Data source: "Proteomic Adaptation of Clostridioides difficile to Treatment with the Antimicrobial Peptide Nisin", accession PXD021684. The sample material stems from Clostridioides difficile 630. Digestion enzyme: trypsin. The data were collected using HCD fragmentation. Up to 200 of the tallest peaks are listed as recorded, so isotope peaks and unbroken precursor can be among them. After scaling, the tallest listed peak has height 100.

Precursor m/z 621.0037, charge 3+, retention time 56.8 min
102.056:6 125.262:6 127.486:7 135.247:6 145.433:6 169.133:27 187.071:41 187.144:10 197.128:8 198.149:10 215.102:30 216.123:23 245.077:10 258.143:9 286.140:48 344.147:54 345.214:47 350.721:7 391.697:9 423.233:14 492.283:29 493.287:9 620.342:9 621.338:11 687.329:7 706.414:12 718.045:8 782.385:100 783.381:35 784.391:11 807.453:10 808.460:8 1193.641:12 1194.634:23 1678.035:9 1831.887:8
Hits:
- GEVVSPVDGTITTIFPTK	0.90
PTMs: none
Molecular formula: C84H137N19O28
Theoretical neutral mass: 1859.9880 Da
Precursor error: +0.7 ppm
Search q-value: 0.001
Precursor neutral mass: 1859.989 Da
Order not shown by the fragments: G1-E2, V4-V7, D8-I11, T13-I14, P16-K18
Fragment matches: y3 = 345.214; y4 = 492.283; y6 = 706.414; y7 = 807.453; y11 = 1193.641; b2 = 187.071; b3 = 286.140; a3 = 258.143; Imm-E = 102.056; y4 isotope = 493.287; y7 isotope = 808.460